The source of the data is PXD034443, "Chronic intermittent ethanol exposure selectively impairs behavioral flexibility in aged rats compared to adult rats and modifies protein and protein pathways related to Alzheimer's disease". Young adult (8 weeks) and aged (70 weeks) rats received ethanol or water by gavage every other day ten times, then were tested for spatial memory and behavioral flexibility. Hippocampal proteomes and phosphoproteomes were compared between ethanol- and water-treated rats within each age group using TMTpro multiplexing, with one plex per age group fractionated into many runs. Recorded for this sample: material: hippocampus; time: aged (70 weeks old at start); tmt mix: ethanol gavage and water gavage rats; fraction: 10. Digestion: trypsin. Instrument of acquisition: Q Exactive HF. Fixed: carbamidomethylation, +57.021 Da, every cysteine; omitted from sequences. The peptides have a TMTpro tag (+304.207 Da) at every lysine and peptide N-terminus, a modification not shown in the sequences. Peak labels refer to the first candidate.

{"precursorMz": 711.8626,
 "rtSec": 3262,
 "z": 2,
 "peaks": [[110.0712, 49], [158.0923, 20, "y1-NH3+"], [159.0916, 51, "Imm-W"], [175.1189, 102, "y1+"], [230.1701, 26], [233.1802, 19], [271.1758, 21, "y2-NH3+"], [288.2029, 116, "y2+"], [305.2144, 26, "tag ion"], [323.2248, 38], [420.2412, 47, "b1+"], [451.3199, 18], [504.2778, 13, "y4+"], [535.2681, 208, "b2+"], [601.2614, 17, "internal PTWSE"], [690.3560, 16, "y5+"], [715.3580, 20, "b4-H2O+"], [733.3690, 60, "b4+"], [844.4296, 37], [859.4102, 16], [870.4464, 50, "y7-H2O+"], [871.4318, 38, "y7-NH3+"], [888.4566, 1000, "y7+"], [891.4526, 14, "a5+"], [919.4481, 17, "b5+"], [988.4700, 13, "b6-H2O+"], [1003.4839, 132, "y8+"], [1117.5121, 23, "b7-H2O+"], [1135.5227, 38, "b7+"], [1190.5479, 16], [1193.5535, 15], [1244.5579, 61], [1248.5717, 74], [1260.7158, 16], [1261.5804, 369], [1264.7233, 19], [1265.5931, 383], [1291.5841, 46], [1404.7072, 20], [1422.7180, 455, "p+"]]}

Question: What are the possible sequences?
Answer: DDPTWSELR (almost certain, 99%)

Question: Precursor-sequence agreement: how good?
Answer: Error -0.4 ppm vs. calculated m/z 711.8629.

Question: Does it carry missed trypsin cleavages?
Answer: No missed sites.

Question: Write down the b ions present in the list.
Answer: b1, b2, b4, b5 and b7.

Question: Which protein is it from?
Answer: DmX-like protein 1 (Dmxl1, A0A8I5ZU67), residues 1596 to 1604.